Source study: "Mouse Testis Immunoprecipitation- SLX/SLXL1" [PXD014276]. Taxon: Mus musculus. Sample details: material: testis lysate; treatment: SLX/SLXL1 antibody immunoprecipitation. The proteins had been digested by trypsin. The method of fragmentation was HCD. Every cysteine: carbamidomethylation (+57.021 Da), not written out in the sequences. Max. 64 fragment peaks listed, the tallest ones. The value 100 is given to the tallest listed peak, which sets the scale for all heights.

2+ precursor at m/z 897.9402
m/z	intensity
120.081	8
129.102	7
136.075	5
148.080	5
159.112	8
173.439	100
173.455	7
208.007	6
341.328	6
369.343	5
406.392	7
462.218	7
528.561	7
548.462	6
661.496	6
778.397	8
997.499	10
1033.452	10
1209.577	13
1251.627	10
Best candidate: (-17.03)-QQFAKPDPLNSEYFK
ID confidence: 60%
Assignments: 120.081 is imm F | 129.102 is y1-H2O | 136.075 is imm Y | 778.397 is y13++ | 997.499 is y8 | 1209.577 is b11